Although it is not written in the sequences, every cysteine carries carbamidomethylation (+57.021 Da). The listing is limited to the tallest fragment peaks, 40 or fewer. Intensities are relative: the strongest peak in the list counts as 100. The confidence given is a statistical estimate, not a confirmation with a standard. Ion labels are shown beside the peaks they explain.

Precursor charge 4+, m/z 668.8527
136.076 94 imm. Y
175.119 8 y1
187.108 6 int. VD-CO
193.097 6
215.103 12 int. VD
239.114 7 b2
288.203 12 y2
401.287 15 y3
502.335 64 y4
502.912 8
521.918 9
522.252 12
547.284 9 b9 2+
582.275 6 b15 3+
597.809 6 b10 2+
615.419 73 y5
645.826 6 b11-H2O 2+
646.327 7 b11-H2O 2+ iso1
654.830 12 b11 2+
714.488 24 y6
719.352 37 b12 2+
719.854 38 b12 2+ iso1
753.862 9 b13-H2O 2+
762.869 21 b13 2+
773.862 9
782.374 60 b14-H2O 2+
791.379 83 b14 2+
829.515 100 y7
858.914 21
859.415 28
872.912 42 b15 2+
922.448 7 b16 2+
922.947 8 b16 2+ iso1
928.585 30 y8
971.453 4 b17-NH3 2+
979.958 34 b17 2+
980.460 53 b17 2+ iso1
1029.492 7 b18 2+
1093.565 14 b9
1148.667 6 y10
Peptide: THLDRLEEVTNESGYVDVLTLLR, very strong, 99%
Mods: none
Chemical formula: C116H190N32O40
Precursor mass error: -0.0 ppm
Intensity explained: 91%

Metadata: The sample originates from Homo sapiens. Sample conditions: clinical group: histologically normal; time: fetal; material: placenta; extract: SDS-PAGE gel protein fractionation; method: gel fractionation, LTQ Orbitrap Velos; fraction: 11. Cleavage enzyme: trypsin. MS2 fragmentation method: HCD.